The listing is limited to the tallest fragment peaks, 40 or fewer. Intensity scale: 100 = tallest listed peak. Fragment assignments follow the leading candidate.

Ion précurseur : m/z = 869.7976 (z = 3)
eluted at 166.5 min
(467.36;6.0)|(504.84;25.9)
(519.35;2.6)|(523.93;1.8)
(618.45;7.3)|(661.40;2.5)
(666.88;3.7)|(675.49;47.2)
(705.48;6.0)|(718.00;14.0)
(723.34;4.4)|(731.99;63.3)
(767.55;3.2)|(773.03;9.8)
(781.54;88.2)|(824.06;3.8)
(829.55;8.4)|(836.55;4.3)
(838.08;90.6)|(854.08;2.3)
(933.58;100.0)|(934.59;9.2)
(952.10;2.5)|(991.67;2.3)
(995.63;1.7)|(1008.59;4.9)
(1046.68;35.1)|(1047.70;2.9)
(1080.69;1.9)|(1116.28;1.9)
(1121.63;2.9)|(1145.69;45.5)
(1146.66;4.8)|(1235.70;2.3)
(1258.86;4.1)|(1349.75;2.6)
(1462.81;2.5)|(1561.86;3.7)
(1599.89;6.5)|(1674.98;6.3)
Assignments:
519.35	y5
618.45	y6
705.48	y7
836.55	y8
933.58	y9
467.36	y9++
1046.68	y10
1145.69	y11
1258.86	y12
1599.89	y15
1008.59	b7
504.84	b7++
1121.63	b8
1235.70	b9
1349.75	b10
675.49	b10++
1462.81	b11
731.99	b11++
1561.86	b12
781.54	b12++
1674.98	b13
838.08	b13++
952.10	b15++
991.67	b7-NH3
934.59	y9 isotope
1047.70	y10 isotope
1146.66	y11 isotope
Likeliest peptide: [TMT6plex]-RGESSFDINNIVIPMSVAATTR 0.99
PTMs: a TMT 6/10/11-plex tag on the N-terminus
Molecular formula: C109[13C]4H188N31[15N]O36S
Monoisotopic mass: 2606.3689 Da
Precursor mass error: +0.8 ppm
Intensity explained: 91%
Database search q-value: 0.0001
Taxon: Homo sapiens
Measured neutral mass: 2606.371 Da
Residues the ladder does not order: R1-D7, A18-R22

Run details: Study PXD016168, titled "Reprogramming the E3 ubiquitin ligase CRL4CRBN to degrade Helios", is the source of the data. Sample organism: Homo sapiens. Conditions of this sample: run type: fraction series; strain: Jurkat; material: cells; health: T-cell acute lymphoblastic leukemia cell line; time: 4 hours; tmt channels: vehicle (DMSO) x3, ALV1 1 µM, ALV2 1 µM; fraction: 8. Proteins were proteolysed with trypsin. The measurements used Orbitrap Fusion Lumos as the mass spectrometer and CID for fragmentation. Fragment tolerance: 0.5 m/z.